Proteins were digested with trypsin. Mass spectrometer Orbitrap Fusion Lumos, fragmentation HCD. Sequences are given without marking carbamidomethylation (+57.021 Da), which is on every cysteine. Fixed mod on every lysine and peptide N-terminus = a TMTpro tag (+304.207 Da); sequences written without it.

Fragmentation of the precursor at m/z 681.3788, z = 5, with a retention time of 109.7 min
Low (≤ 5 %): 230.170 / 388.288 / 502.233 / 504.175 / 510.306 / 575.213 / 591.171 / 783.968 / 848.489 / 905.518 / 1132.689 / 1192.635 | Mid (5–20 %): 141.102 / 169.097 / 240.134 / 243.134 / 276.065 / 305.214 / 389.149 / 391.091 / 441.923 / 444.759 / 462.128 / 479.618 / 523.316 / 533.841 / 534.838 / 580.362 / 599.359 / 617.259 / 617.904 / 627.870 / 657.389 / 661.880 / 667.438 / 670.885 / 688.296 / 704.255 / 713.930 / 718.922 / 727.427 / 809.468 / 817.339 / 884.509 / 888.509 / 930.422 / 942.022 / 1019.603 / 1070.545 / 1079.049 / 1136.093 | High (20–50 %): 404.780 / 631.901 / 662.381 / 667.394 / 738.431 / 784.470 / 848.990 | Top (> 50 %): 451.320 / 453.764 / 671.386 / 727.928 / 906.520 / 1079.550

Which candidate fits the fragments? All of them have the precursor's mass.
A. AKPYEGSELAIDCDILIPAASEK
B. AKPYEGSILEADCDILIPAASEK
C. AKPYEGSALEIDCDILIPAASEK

The answer is B. b and y ion matches: 20 for A, 23 for B and 20 for C.

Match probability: 99%
Identified fragments:
int. PA-CO 141.102
int. PA 169.097
int. PAA 240.134
int. LE 243.134
int. DC 276.065
tag ion 305.214
int. CDI 389.149
int. DCD 391.091
b2++ 404.780
y6-H2O++ 444.759
y1+ 451.320
y6++ 453.764
int. ADCD 462.128
int. CDIL 502.233
int. DCDI 504.175
y7++ 510.306
b4++ 534.838
y2+ 580.362
b5++ 599.359
b6++ 627.870
b7-H2O++ 662.381
y3+ 667.394
b7++ 671.386
b8-H2O++ 718.922
b8++ 727.928
y4+ 738.431
b9++ 784.470
y5+ 809.468
b10++ 848.990
b11++ 884.509
y6-H2O+ 888.509
y6+ 906.520
b12++ 942.022
y7+ 1019.603
b14-H2O++ 1070.545
b14++ 1079.550
y8+ 1132.689
b15++ 1136.093
b16++ 1192.635